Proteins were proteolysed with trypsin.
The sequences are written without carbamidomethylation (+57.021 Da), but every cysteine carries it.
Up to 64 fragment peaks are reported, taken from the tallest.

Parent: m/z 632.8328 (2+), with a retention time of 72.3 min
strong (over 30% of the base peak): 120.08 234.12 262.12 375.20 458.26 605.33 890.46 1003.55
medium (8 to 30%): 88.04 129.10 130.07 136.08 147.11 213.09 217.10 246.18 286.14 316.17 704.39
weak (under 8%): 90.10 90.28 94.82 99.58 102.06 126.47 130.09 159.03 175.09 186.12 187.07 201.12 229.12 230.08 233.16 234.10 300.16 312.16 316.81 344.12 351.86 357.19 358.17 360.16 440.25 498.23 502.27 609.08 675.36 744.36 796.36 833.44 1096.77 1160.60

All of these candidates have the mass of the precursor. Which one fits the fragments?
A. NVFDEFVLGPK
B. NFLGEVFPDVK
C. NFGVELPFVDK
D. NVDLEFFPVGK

Which one? B, NFLGEVFPDVK. Count of matched b and y ions: 1 for A, 11 for B, 5 for C and 1 for D.

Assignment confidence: 99%
Assigned peaks: {"234.12": "a2", "458.26": "y4", "890.46": "y8", "1003.55": "y9", "262.12": "b2", "120.08": "immonium F", "375.20": "b3", "605.33": "y5", "246.18": "y2", "704.39": "y6", "129.10": "y1-H2O", "88.04": "immonium D", "286.14": "internal GEV", "147.11": "y1", "213.09": "internal PD", "833.44": "y7", "201.12": "internal EV-CO", "440.25": "y4-H2O", "130.09": "y1-NH3", "357.19": "b3-H2O", "312.16": "internal PDV", "358.17": "b3-NH3", "502.27": "y9^2", "360.16": "internal FPD", "300.16": "internal LGE", "229.12": "internal EV", "102.06": "immonium E"}